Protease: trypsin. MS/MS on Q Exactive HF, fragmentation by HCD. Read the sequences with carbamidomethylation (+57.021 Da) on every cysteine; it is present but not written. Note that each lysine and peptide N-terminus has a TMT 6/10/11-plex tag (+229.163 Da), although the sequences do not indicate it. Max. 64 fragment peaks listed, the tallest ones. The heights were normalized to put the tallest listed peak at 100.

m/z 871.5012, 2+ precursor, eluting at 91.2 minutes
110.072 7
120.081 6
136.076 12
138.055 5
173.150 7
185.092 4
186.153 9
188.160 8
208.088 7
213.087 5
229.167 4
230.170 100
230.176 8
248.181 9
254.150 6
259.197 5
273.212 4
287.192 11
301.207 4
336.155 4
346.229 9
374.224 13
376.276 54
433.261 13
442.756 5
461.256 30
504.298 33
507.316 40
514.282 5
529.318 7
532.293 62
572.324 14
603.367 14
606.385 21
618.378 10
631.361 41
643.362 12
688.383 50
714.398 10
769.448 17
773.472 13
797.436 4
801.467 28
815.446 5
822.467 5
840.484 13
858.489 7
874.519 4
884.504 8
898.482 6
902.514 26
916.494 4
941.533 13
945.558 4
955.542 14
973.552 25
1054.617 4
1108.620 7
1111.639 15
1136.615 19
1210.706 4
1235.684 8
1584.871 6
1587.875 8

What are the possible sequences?
GSSAVGLTAYVMK [confident, 99%]

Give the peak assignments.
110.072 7 n/a
120.081 6 n/a
136.076 12 imm Y
138.055 5 n/a
173.150 7 n/a
185.092 4 n/a
186.153 9 n/a
188.160 8 n/a
208.088 7 n/a
213.087 5 n/a
229.167 4 n/a
230.170 100 cleaved tag
230.176 8 n/a
248.181 9 n/a
254.150 6 n/a
259.197 5 a1
273.212 4 n/a
287.192 11 b1
301.207 4 n/a
336.155 4 int(TAY)
346.229 9 a2
374.224 13 b2
376.276 54 y1
433.261 13 a3
442.756 5 n/a
461.256 30 b3
504.298 33 a4
507.316 40 y2
514.282 5 b4-H2O
529.318 7 n/a
532.293 62 b4
572.324 14 n/a
603.367 14 a5
606.385 21 y3
618.378 10 n/a
631.361 41 b5
643.362 12 n/a
688.383 50 b6
714.398 10 n/a
769.448 17 y4
773.472 13 a7
797.436 4 n/a
801.467 28 b7
815.446 5 n/a
822.467 5 n/a
840.484 13 y5
858.489 7 n/a
874.519 4 a8
884.504 8 b8-H2O
898.482 6 n/a
902.514 26 b8
916.494 4 n/a
941.533 13 y6
945.558 4 a9
955.542 14 b9-H2O
973.552 25 b9
1054.617 4 y7
1108.620 7 a10
1111.639 15 y8
1136.615 19 b10
1210.706 4 y9
1235.684 8 b11
1584.871 6 n/a
1587.875 8 n/a

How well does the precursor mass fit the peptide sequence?
The m/z calculates to 871.4998, so the error is +1.6 ppm.

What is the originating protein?
DNA replication licensing factor MCM4 (MCM4, P33991), residues 537 to 549.

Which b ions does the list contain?
b1, b2, b3, b4, b5, b6, b7, b8, b9, b10 and b11.